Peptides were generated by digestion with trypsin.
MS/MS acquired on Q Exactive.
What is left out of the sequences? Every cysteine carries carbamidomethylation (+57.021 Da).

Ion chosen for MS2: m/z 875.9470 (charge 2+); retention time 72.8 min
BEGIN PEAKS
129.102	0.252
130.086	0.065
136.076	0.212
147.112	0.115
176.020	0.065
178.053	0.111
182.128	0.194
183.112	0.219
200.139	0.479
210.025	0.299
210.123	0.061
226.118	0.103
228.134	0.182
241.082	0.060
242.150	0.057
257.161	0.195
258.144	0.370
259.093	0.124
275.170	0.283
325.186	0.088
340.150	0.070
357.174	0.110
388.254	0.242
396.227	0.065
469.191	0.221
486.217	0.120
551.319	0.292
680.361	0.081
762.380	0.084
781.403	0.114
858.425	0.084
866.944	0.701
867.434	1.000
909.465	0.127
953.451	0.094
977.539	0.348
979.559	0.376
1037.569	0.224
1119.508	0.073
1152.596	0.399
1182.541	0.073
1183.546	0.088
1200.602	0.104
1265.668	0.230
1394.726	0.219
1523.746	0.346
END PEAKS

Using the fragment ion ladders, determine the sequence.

At charge 2+, a precursor m/z of 875.9470 gives a neutral mass of 1749.879 Da.

Starting from water plus a proton (19.018), the y series reads from the C-terminus:
y1 147.112: +128.094 = K
y2 275.170: +128.058 = Q
y3 388.254: +113.084 = L/I
y4 551.319: +163.065 = Y
y5 680.361: +129.042 = E
y6 781.403: +101.042 = T
y7 909.465: +128.062 = Q
y8 1037.569: +128.104 = K
y9 1152.596: +115.027 = D
y10 1265.668: +113.072 = L/I
y11 1394.726: +129.058 = E
Delta mass, final y ion to intact peptide (MH+): 356.16 = residues not identified by this step

The b ladder begins at 1.007 (a proton) and is read from the N-terminus:
b2 228.134: +227.127 = possibly A + R, or L/I + N, or Q + V (order not shown)
b3 357.174: +129.040 = E
b4 486.217: +129.043 = E

Putting the steps together: {227.127}EELDKQTEYLQK. This is not a full sequence. L = Leu or Ile.

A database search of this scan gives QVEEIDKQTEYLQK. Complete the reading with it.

227.127: QV, 227.127 by calculation
The peptide's calculated mass is 1749.878 Da.

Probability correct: 99%
Labelled peaks:
p-NH3^2: 867.434
p-H2O^2: 866.944
a2: 200.139
y9: 1152.596
y2-NH3: 258.144
y12: 1523.746
y4: 551.319
y2: 275.170
y1-H2O: 129.102
y3: 388.254
y10: 1265.668
y8: 1037.569
b4-NH3: 469.191
y11: 1394.726
immonium Y: 136.076
y2-H2O: 257.161
b2: 228.134
y7: 909.465
internal-EE: 259.093
b4: 486.217
y1: 147.112
y6: 781.403
b3: 357.174
b8-NH3: 953.451
b10-NH3: 1183.546
y12^2: 762.380
y5: 680.361
b3-NH3: 340.150
y1-NH3: 130.086
b2-H2O: 210.123
internal-EE-H2O: 241.082
internal-LQ: 242.150